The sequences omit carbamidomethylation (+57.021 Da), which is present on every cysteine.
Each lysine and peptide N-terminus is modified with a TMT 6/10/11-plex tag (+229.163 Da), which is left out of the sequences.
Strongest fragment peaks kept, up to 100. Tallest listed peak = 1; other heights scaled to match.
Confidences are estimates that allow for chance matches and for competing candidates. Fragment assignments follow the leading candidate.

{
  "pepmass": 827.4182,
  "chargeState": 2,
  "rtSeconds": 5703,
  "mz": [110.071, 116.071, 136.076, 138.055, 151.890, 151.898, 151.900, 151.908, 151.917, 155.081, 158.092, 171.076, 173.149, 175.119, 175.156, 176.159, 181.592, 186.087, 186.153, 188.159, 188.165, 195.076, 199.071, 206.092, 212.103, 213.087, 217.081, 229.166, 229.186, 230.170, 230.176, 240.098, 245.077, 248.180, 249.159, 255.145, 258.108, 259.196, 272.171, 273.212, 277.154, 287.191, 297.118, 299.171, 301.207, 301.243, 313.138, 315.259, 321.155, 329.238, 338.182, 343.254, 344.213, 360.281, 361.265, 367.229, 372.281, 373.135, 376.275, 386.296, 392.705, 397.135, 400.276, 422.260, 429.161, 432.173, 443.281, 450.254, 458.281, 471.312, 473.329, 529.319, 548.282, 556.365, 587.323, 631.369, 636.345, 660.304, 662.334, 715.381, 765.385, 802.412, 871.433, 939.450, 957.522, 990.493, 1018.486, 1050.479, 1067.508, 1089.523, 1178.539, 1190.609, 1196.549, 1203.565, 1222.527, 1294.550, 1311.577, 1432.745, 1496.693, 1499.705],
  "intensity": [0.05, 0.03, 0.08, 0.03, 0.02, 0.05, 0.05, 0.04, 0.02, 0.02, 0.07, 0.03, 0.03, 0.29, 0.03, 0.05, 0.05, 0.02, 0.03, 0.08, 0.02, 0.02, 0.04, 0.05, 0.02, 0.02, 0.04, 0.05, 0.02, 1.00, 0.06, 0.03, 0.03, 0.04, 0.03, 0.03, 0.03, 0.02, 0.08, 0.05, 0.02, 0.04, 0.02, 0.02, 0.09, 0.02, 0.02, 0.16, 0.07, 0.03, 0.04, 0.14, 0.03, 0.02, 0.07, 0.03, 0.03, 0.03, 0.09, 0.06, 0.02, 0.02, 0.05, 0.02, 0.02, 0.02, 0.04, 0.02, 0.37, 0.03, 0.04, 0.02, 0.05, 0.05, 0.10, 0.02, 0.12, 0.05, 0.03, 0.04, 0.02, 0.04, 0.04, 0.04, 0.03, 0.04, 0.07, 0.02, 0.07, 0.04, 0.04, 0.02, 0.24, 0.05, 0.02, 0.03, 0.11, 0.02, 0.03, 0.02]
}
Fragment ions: y1 +R at 175.119; y2 +Y at 338.182; y5 +ANL at 636.345; y6 +E at 765.385; y8 +SS at 939.450; y9 +Q at 1067.508; y10 +E at 1196.549; y11 +N(deam) at 1311.577; b1 +L at 343.254; b2 +N(deam) at 458.281; b3 +E at 587.323; b4 +Q at 715.381; b5 +S at 802.412; b7 +SE at 1018.486; b8 +A at 1089.523; b9 +N at 1203.565; y1-NH3 at 158.092; y2-NH3 at 321.155; y4-NH3 at 548.282; y9-NH3 at 1050.479; y10-H2O at 1178.539; y11-NH3 at 1294.550; b6-H2O at 871.433; a1 at 315.259; a7 at 990.493; ANL internal at 299.171; N(deam)EQ internal at 373.135; EQSS internal at 432.173; imm. Y at 136.076; cleaved tag at 230.170
Candidates:
  LN(deam)EQSSEANLYR | 0.99
Elemental formula: C67[13C]4H113N18[15N]O26 | Calculated mass: 1652.8209 Da | Error: +0.6 ppm | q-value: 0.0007 | Stretches of unproven order: none

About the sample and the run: The origin of the sample is Sus scrofa domesticus. Recorded for this sample: material: lung tissue; tmt mix: control and hydrogen sulfide inhalation lung samples; fraction: fraction 4. Proteolytic enzyme: trypsin. The mass spectrometer used was Orbitrap Fusion Lumos, with HCD as the fragmentation method.